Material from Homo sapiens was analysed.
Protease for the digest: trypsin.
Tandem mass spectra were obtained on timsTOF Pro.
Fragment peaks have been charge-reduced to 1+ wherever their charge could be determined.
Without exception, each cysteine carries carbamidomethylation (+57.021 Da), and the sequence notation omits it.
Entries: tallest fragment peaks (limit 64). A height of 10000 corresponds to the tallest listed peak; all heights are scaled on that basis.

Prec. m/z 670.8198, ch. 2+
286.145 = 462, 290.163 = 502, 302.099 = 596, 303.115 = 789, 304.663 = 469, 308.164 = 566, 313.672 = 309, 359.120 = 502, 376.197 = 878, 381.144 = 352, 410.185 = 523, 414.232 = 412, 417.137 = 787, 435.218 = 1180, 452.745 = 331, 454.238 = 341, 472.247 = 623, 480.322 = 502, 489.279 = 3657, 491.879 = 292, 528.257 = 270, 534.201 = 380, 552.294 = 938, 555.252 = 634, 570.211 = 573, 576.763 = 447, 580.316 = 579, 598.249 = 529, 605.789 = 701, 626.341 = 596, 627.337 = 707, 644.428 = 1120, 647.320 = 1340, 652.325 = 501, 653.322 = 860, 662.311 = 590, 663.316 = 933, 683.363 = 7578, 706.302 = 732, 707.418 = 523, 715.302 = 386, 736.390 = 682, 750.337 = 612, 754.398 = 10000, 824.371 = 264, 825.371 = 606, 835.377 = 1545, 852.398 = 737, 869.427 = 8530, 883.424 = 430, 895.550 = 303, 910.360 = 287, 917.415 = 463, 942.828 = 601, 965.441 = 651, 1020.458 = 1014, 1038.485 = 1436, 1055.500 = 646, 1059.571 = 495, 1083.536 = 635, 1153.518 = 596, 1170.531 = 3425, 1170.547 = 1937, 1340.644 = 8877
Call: GLDWDAGHLSNR (prob. 0.99)
Mass error: -1.4 ppm; Intensity explained: 66%; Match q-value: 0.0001; Protein's organism: Homo sapiens; Order taken from the database: G1-L2, S10-R12
Fragment matches: 376.197 (y3) | 489.279 (y4) | 626.341 (y5) | 683.363 (y6) | 754.398 (y7) | 869.427 (y8) | 435.218 (y8++) | 1055.500 (y9) | 528.257 (y9++) | 1170.531 (y10) | 286.145 (b3) | 715.302 (b7) | 965.441 (b9) | 472.247 (y4-NH3) | 736.390 (y7-H2O) | 852.398 (y8-NH3) | 1038.485 (y9-NH3) | 1153.518 (y10-NH3) | 576.763 (y10-H2O++) | 662.311 (p-NH3++) | 1340.644 (p)